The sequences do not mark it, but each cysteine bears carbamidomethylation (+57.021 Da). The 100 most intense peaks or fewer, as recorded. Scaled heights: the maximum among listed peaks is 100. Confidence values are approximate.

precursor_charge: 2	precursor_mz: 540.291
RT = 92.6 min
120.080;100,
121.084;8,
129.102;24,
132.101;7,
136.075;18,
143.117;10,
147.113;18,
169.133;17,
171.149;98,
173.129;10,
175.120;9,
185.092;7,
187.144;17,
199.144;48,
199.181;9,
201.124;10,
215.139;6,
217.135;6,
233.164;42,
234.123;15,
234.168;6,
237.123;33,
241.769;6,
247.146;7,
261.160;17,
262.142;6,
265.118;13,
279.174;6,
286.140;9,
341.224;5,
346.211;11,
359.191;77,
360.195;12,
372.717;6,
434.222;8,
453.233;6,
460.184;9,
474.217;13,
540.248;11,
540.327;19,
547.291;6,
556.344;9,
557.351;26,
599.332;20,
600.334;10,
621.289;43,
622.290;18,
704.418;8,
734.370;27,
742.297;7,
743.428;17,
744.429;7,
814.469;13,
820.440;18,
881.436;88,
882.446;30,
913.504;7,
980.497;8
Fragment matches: 147.113 y1; 262.142 y2; 359.191 y3; 474.217 y4; 621.289 y5; 734.370 y6; 881.436 y7; 980.497 y8; 199.144 b2; 346.211 b3; 129.102 y1-H2O; 171.149 a2; 233.164 int(FI-CO); 247.146 int(VF); 261.160 int(FI); 120.080 imm(F); 121.084 imm(F) M+1; 234.168 int(FI-CO) M+1; 360.195 y3 M+1; 622.290 y5 M+1; 882.446 y7 M+1
Ranking: {"VVFIFDPDK": 0.99}
Elemental formula: C53H78N10O14 | Theoretical neutral mass: 1078.5699 Da | Cleavages seen: 8 of 8 | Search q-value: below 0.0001 | Observed mass: 1078.567 Da

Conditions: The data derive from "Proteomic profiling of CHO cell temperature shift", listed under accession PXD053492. Material from Cricetulus griseus was analysed. The sample: strain: CHO-K1 (monoclonal antibody producing); material: cells; medium: SFM-II; treatment: temperature shift to 31 °C. Peptides were generated by digestion with trypsin. Fragmentation by HCD; spectra measured on Orbitrap Eclipse.